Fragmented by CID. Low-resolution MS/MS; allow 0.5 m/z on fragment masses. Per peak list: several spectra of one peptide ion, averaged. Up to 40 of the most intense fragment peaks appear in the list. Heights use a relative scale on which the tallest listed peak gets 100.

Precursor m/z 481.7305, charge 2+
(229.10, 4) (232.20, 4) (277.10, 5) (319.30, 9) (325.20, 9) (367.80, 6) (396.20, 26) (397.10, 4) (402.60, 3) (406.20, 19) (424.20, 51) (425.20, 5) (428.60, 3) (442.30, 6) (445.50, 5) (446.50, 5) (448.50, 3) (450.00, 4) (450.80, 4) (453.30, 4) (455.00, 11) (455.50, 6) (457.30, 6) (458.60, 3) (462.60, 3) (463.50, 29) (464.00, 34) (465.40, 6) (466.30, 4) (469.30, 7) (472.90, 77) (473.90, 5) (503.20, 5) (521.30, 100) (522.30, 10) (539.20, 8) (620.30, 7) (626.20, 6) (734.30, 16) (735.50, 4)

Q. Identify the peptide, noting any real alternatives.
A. EVNVDSSGR
Confidence: 0.99

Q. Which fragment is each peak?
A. 232.20 (y2), 319.30 (y3), 406.20 (y4), 521.30 (y5), 620.30 (y6), 734.30 (y7), 229.10 (b2), 442.30 (b4), 503.20 (y5-H2O), 325.20 (b3-H2O), 424.20 (b4-H2O), 539.20 (b5-H2O), 472.90 (precursor-H2O++), 522.30 (y5 isotope)

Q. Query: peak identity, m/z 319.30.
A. m/z 319.30 is y3: the last 3 residues (SGR), charge 1+.

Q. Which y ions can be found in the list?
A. y2, y3, y4, y5, y6 and y7.

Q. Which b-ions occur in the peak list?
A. b2 and b4.